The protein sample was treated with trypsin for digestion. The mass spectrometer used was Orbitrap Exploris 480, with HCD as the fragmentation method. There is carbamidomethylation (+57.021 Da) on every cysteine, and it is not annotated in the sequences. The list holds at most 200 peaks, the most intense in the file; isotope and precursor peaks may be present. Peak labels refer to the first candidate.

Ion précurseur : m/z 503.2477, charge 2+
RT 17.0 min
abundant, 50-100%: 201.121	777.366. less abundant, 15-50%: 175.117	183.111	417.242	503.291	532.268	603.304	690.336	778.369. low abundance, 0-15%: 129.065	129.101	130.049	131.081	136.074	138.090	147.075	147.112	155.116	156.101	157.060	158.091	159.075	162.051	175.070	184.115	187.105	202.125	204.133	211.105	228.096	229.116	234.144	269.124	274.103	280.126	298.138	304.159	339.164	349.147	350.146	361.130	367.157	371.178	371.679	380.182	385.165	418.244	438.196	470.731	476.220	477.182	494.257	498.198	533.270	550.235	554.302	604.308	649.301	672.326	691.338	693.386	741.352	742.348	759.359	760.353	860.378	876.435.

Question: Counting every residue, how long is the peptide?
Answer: It contains 9 residues.

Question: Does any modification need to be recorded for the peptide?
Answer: No, none.

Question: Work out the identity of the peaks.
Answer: y1 = 175.12, y2 = 304.16, y3 = 417.24, y4 = 532.27, y5 = 603.30, y6 = 690.34, y7 = 777.37, y8 = 876.44, b2 = 229.12, y1-NH3 = 158.09, y6-H2O = 672.33, y7-H2O = 759.36, y7-H2O++ = 380.18, b2-H2O = 211.11, b3-H2O = 298.14, b4-H2O = 385.17, a2 = 201.12, int(SA-CO) = 131.08, int(SS-CO) = 147.08, int(SS-H2O) = 157.06, int(SA) = 159.08, int(SS) = 175.07, int(VS) = 187.11, int(SAD) = 274.10, int(SSAD) = 361.13, a2 13C = 202.13, y3 13C = 418.24, y4 13C = 533.27, y5 13C = 604.31, y6 13C = 691.34, y7 13C = 778.37

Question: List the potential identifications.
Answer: EVSSADLER
Confidence in the match: confident, 99%

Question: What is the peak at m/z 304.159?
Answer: It is y2 at m/z 304.159: the last 2 residues (ER), charge 1+.

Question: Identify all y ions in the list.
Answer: y1, y2, y3, y4, y5, y6, y7 and y8.

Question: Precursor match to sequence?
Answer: Compared with the calculated m/z (503.2460), the error amounts to +3.4 ppm.

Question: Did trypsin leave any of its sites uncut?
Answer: No.